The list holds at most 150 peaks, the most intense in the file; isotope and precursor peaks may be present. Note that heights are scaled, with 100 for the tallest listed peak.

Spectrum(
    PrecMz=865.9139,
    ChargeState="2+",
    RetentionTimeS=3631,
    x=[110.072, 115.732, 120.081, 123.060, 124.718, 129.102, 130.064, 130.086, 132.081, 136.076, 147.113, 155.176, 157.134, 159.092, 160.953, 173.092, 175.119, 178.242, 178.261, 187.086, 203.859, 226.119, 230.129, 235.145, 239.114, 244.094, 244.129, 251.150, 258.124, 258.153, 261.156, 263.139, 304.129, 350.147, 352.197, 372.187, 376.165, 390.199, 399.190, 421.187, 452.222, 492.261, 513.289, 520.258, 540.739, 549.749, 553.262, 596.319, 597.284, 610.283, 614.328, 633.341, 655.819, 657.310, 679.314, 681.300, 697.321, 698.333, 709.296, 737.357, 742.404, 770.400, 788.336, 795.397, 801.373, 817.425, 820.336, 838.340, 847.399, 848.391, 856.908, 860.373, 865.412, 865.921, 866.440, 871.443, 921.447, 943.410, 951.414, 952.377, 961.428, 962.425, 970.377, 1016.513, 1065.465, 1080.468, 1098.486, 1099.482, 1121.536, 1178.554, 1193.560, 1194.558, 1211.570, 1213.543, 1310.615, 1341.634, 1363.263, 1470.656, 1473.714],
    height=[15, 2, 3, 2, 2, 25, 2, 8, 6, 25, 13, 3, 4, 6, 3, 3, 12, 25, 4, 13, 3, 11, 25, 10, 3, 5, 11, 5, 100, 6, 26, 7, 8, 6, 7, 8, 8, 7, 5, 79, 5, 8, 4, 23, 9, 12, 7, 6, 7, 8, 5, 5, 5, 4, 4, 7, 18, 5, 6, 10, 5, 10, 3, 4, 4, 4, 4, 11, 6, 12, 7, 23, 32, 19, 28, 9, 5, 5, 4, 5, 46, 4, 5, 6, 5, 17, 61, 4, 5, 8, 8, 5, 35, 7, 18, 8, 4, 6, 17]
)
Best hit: AWYVIHTYSGYENK
Certainty: 0.99
Could also be: -
Mods: none
Monoisotopic mass: 1729.8100 Da
Mass error: +1.9 ppm
Bonds covered: 12 of 13
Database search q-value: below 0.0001
Observed mass: 1729.813 Da
Order not shown by the fragments: A1-W2
Labelled peaks:
imm(H)	110.072
y1-H2O	129.102
y1-NH3	130.086
imm(Y)	136.076
y1	147.113
imm(W)	159.092
a2	230.129
int(YV-CO)	235.145
int(HT)	239.114
int(EN)	244.094
y2-NH3	244.129
int(IH)	251.150
b2	258.124
y2	261.156
int(YV)	263.139
int(WY)	350.147
int(IHT)	352.197
y3-H2O	372.187
y3	390.199
b3	421.187
a4	492.261
b4	520.258
y9-H2O++	540.739
y9++	549.749
y4	553.262
y10-H2O++	597.284
y5	610.283
b5	633.341
y11++	655.819
y6-H2O	679.314
y6	697.321
y12++	737.357
a6	742.404
b6	770.400
precursor-H2O++	856.908
y7	860.373
b7	871.443
y8-H2O	943.410
y8	961.428
y8 isotope	962.425
b8-H2O	1016.513
y9-H2O	1080.468
y9	1098.486
y9 isotope	1099.482
b9	1121.536
b10	1178.554
y10-H2O	1193.560
y10-H2O isotope	1194.558
y10	1211.570
y11	1310.615
b11	1341.634
b12	1470.656
y12	1473.714

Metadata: Sample from Moorella thermoacetica ATCC 39073. Experimental condition: strain: ATCC 39073. The digestion used trypsin. How were the spectra acquired? On Orbitrap Fusion Lumos, using HCD.